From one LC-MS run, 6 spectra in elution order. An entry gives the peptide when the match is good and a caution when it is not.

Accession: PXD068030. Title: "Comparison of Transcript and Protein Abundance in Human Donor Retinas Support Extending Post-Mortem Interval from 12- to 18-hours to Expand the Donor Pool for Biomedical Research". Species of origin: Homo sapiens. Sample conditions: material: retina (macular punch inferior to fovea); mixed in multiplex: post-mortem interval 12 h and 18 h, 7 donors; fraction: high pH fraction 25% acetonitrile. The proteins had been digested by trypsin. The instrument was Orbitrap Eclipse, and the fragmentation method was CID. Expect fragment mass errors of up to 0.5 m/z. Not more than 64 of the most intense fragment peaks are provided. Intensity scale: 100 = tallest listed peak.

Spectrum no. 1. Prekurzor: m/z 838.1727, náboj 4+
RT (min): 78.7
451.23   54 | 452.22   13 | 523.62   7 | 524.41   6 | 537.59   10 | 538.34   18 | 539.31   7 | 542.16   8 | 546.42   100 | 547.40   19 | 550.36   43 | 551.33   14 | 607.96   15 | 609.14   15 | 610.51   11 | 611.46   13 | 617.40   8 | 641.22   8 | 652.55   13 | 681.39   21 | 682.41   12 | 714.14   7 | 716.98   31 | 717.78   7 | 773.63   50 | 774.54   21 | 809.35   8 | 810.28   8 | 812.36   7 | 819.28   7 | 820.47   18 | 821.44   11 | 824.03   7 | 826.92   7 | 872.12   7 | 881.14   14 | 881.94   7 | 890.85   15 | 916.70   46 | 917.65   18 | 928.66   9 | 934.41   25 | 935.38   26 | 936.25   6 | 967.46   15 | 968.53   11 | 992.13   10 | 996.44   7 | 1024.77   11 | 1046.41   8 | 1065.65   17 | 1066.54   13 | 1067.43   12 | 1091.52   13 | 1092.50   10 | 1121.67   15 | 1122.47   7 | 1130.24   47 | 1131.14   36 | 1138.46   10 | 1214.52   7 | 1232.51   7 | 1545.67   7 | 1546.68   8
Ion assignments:
mz,ion
451.23,y1
452.22,y1 13C
523.62,b6^2+
546.42,y7^2+
550.36,y2
551.33,y2 13C
652.55,b9^2+
681.39,y3
682.41,y3 13C
716.98,b10^2+
773.63,b11^2+
809.35,y4
824.03,b12^2+
872.12,b13-H2O^2+
881.14,b13^2+
916.70,b14^2+
992.13,b15^2+
1046.41,b6
1065.65,b16^2+
1091.52,y7
1092.50,y7 13C
1130.24,b17^2+
1232.51,b8
1545.67,b11
1546.68,b11 13C
Sequence: (tmtpro)-AYHEQLSVAEITNAC(triox)FEPANQMVK(tmtpro), 0.90
Monoisotopic mass: 3348.6616 Da
Error: +0.0 ppm
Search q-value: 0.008
Order not shown by the fragments: A1-L6, S7-V8, P18-N20

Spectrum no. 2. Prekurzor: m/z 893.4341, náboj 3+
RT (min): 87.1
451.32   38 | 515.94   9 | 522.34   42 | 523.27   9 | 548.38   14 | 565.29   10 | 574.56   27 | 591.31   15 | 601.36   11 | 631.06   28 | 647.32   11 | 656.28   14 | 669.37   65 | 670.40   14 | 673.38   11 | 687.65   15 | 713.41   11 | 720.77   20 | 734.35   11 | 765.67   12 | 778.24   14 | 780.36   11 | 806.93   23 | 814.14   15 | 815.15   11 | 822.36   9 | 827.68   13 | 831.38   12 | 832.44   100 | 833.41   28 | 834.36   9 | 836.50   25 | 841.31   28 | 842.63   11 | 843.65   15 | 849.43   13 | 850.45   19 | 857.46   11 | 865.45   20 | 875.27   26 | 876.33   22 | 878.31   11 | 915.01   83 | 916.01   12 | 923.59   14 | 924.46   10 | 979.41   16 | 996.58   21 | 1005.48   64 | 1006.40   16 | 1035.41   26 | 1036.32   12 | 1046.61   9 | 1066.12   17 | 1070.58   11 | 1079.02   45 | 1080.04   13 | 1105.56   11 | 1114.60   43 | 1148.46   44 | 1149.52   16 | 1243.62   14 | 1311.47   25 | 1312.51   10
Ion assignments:
mz,ion
451.32,y1
522.34,y2
523.27,y2 13C
656.28,b8^2+
669.37,y3
670.40,y3 13C
720.77,b9^2+
734.35,b3
778.24,b10^2+
806.93,b11^2+
822.36,y11^2+
831.38,b4-H2O
832.44,y4
833.41,y4 13C
849.43,b4
850.45,b12^2+
915.01,b13-H2O^2+
979.41,y5
996.58,b14-H2O^2+
1005.48,b14^2+
1035.41,b6
1036.32,b6 13C
1066.12,y15^2+
1079.02,b15^2+
1105.56,y7-H2O or b16-H2O^2+
1114.60,b16^2+
1148.46,b7
1149.52,b7 13C
1311.47,b8
1312.51,b8 13C
Sequence: (tmtpro)-QDWDGELYEN(deam)GSFYFAK(tmtpro), 0.98
Monoisotopic mass: 2677.2833 Da
Error: -1.1 ppm
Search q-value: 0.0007
From protein: N-acylneuraminate cytidylyltransferase (CMAS, Q8NFW8)
Residues: 205-221
Organism: Homo sapiens
Order not shown by the fragments: Q1-D2, G5-E6

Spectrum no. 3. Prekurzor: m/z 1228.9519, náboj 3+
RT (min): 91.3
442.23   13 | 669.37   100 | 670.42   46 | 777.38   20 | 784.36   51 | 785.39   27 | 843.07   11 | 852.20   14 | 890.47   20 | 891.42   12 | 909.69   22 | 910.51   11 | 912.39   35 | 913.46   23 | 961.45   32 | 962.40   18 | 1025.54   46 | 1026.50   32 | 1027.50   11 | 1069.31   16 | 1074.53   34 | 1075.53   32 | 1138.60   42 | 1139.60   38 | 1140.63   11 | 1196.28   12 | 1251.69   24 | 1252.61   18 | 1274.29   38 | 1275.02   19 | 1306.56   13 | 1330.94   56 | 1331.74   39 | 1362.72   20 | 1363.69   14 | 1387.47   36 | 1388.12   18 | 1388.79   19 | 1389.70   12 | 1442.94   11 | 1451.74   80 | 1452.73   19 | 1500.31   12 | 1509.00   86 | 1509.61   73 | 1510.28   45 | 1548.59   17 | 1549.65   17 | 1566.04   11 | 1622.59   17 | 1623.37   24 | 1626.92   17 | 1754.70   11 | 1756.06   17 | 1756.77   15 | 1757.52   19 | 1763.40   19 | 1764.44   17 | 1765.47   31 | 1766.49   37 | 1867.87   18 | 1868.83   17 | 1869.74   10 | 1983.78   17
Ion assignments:
mz,ion
442.23,y4
669.37,y6
670.42,y6 13C
777.38,b5
784.36,y7
785.39,y7 13C
843.07,y15-H2O^2+
852.20,y15^2+
890.47,b6
891.42,b6 13C
909.69,y16^2+
912.39,y8
913.46,y8 13C
961.45,b7
962.40,b7 13C
1025.54,y9
1026.50,y9 13C
1069.31,y19^2+
1074.53,b8
1138.60,y10
1139.60,y10 13C
1251.69,y11
1252.61,y11 13C
1274.29,b20^2+
1306.56,y22^2+
1330.94,b21^2+
1362.72,y23^2+ or b10
1387.47,b22^2+
1388.79,y12
1389.70,y12 13C
1509.00,b24^2+
1548.59,b11
1549.65,b11 13C
1566.04,b25^2+
1622.59,b26^2+
1756.06,b29^2+
1867.87,b14
1868.83,b14 13C
Sequence: (tmtpro)-ETGANLAIC(cam)QWGFDDEANHLLLQN(deam)NLPAVR, 0.90 / (tmtpro)-ETGANLAIC(cam)QWGFDDEANHLLLQNN(deam)LPAVR, 0.10
Monoisotopic mass: 3683.8327 Da
Error: +0.3 ppm
From protein: T-complex protein 1 subunit epsilon (CCT5, P48643)
Residues: 294-323
Organism: Homo sapiens
Order not shown by the fragments: E1-N5, C9-W11, G12-D14, E16-N18, P27-V29

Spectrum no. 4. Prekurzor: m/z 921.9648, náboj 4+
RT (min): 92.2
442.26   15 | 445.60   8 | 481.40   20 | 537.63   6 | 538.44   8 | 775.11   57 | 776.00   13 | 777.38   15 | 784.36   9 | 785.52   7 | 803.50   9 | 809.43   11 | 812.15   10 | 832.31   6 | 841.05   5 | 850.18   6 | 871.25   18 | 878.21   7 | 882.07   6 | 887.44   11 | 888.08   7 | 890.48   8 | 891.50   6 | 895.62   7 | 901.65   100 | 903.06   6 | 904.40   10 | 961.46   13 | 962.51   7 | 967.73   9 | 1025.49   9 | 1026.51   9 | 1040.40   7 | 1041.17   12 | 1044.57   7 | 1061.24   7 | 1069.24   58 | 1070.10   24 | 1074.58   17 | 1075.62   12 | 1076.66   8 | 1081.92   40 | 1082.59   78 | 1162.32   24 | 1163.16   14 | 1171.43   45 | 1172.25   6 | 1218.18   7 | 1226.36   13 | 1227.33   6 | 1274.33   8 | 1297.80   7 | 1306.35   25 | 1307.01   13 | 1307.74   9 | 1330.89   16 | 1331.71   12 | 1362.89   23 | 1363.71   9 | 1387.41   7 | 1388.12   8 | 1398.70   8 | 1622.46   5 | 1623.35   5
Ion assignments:
mz,ion
442.26,y4
481.40,b7^2+
775.11,y20^3+ or b11^2+
777.38,b5
784.36,y7
803.50,b12^2+
871.25,y22^3+
890.48,b6
891.50,b6 13C
961.46,b7
962.51,b7 13C
1025.49,y9
1040.40,y18^2+
1069.24,y19^2+
1074.58,b8
1075.62,b8 13C
1162.32,y20^2+
1226.36,y21^2+
1274.33,b20^2+
1306.35,y22^2+
1330.89,b21^2+
1362.89,y23^2+
1387.41,b22^2+
1622.46,b26^2+
Sequence: (tmtpro)-ETGANLAIC(cam)QWGFDDEANHLLLQNN(deam)LPAVR, 0.50 / (tmtpro)-ETGANLAIC(cam)QWGFDDEANHLLLQN(deam)NLPAVR, 0.35
From protein: T-complex protein 1 subunit epsilon (CCT5, P48643)
Residues: 294-323
Organism: Homo sapiens

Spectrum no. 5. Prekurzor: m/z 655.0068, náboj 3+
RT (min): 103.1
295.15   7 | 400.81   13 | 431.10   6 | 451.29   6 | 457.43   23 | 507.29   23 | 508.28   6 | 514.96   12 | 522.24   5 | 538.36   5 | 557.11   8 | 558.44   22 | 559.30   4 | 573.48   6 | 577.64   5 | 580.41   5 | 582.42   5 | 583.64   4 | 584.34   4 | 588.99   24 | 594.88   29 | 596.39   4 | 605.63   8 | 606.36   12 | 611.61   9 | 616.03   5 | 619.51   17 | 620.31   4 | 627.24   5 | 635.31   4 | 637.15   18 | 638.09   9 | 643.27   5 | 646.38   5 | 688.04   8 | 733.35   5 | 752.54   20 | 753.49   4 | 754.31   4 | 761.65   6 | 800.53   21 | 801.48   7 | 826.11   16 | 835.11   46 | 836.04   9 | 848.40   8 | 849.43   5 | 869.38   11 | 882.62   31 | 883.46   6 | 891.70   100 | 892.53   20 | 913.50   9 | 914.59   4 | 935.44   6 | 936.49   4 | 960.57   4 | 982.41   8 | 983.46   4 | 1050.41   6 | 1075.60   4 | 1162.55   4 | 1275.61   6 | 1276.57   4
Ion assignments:
mz,ion
295.15,y2
400.81,b5^2+
457.43,b6^2+
507.29,b2
508.28,b2 13C
514.96,b7^2+
558.44,b8^2+
616.03,b9^2+
688.04,b11^2+
733.35,y6
752.54,b12-H2O^2+
800.53,b5
801.48,b5 13C
826.11,b13-H2O^2+
835.11,b13^2+
848.40,y7
849.43,y7 13C
882.62,b14-H2O^2+
891.70,b14^2+
913.50,b6
914.59,b6 13C
935.44,y8
936.49,y8 13C
1050.41,y9
Sequence: (tmtpro)-TTPPVLDSDGSFFLY, 0.90
Monoisotopic mass: 1961.9947 Da
Error: +2.0 ppm
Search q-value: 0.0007
Order not shown by the fragments: T1-T2, P3-V5, G10-S11

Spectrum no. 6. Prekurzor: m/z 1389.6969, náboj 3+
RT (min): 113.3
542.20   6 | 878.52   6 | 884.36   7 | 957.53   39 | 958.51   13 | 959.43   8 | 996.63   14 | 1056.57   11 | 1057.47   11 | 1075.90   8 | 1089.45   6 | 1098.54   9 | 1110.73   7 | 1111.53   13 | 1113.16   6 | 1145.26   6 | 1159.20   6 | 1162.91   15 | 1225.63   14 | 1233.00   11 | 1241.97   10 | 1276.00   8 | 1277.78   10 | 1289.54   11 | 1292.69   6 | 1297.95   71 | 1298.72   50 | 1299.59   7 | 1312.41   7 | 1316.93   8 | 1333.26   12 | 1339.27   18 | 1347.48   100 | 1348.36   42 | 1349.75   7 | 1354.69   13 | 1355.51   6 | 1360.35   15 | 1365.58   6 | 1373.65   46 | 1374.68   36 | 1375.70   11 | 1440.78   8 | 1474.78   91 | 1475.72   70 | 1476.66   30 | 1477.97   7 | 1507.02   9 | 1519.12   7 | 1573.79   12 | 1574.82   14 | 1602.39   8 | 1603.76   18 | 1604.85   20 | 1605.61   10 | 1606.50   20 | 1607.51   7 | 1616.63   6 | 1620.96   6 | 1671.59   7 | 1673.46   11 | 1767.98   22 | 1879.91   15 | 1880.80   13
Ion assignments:
mz,ion
957.53,y8
958.51,y8 13C
996.63,b6
1056.57,y9
1110.73,b7
1162.91,b18^2+
1225.63,b8
1297.95,b20^2+
1347.48,b21^2+
1373.65,y12
1374.68,y12 13C
1440.78,b11
1474.78,y13
1475.72,y13 13C
1573.79,y14
1574.82,y14 13C
1603.76,b12
1604.85,b12 13C
1879.91,b14
1880.80,b14 13C
Sequence: (tmtpro)-ASEYQLNDSAGYYLSDLER(cit)LVTPGYVPTEQDVLR, 0.80 / (tmtpro)-ASEYQLN(deam)DSAGYYLSDLERLVTPGYVPTEQDVLR, 0.05
From protein: Guanine nucleotide-binding protein G(t) subunit alpha-1 (GNAT1, P11488)
Residues: 139-172
Organism: Homo sapiens